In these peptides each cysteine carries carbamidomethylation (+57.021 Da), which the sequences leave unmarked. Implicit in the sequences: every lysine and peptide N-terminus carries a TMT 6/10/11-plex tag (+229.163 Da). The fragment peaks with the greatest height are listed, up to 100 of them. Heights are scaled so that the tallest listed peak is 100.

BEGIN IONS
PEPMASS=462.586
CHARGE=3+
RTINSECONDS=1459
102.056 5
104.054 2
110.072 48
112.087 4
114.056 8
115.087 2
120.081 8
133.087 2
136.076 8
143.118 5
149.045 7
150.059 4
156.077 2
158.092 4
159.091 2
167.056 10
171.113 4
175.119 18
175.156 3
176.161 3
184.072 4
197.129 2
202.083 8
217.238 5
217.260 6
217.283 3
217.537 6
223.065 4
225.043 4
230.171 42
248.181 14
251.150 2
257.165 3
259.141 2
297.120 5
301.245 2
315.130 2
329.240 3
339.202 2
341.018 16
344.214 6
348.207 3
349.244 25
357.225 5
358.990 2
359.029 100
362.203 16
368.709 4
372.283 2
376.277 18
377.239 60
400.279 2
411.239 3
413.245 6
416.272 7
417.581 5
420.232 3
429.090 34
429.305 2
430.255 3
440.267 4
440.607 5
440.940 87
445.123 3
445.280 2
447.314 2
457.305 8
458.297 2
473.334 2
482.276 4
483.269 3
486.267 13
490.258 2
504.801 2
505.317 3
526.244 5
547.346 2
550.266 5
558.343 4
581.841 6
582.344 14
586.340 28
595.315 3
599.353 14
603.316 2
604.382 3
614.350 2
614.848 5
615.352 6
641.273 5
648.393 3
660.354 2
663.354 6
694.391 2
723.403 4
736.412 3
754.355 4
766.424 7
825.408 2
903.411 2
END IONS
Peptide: NLEHLEM[Oxidation]VR - almost certain
Modified residues: oxidation on M7; Molecular formula: C56[13C]4H101N16[15N]O18S; Explained intensity: 28%; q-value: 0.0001; Residues whose order the peaks leave open: M7-V8
Peak labels:
mz,ion
102.056,E immonium
104.054,M immonium
110.072,H immonium
112.087,R-NH3 immonium
158.092,y1-NH3
175.119,y1
230.171,whole tag
257.165,y2-NH3
344.214,b1
357.225,y3-CH4SO
362.203,b4 2+
429.305,a2
440.267,b2-NH3
457.305,b2
483.269,b6 2+
486.267,y4-CH4SO
550.266,y4
558.343,a3
586.340,b3
599.353,y5-CH4SO
663.354,y5
723.403,b4
736.412,y6-CH4SO

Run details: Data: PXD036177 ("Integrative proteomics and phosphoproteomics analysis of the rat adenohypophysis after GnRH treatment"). The sample comes from Rattus norvegicus. Sample conditions: material: adenohypophysis; multiplexed conditions: negative control and GnRH (gonadorelin) treated. Digestion protease: trypsin. Tandem mass spectra were obtained on Q Exactive HF by means of HCD fragmentation.